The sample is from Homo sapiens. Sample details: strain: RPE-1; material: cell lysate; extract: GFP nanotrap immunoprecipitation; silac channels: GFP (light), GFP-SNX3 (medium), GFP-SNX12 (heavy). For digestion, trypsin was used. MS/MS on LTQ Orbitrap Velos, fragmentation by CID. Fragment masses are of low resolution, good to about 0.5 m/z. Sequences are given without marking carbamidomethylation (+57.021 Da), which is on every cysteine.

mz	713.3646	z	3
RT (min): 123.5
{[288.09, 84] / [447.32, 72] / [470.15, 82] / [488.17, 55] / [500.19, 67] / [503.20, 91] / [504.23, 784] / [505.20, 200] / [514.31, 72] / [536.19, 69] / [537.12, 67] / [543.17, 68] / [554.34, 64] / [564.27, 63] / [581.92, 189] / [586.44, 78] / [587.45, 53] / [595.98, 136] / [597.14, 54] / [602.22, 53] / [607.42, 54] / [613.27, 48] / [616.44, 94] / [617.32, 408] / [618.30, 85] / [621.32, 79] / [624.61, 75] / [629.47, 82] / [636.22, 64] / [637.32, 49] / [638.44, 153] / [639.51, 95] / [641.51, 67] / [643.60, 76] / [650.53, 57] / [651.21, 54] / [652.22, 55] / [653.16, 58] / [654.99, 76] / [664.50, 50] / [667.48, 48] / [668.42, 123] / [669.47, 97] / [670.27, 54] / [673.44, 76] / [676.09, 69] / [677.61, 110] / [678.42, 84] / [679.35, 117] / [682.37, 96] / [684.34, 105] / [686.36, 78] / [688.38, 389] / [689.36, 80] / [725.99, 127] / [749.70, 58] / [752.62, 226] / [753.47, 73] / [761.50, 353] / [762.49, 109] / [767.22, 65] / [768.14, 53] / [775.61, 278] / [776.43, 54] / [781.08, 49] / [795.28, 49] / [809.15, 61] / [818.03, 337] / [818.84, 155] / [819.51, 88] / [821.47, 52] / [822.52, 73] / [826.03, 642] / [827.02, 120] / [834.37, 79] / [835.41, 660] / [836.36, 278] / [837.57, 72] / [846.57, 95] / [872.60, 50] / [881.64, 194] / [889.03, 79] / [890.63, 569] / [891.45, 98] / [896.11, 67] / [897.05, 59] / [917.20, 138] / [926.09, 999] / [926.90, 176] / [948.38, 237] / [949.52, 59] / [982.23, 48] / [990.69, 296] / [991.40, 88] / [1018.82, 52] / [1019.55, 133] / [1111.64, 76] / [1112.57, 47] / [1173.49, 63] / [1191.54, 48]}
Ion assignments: {"b3": 288.09, "y3": 447.32, "b5-H2O": 470.15, "b5": 488.17, "y4": 504.23, "y4 M+1": 505.20, "b10++": 514.31, "b11++": 595.98, "y5": 617.32, "y5 M+1": 618.30, "y11++": 668.42, "b7-H2O": 684.34, "y6": 688.38, "y6 M+1": 689.36, "b13++": 725.99, "b14++": 761.50, "y13++": 775.61, "b15++": 818.03, "y14++": 826.03, "y7": 835.41, "y7 M+1": 836.36, "b16++": 846.57, "y15++": 890.63, "y16++": 926.09, "y8": 948.38, "y8 M+1": 949.52, "y17++": 990.69, "y9": 1111.64, "y9 M+1": 1112.57}
Potential peptides: {"TGEAETITSHYLFALGVYR[+10.0083]": "very high"}
Intensity explained: 57% | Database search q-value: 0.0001 | Source protein: ER lumen protein-retaining receptor 1 (KDELR1, P24390) | Location: 141-159 | Neutral mass: 2137.072 Da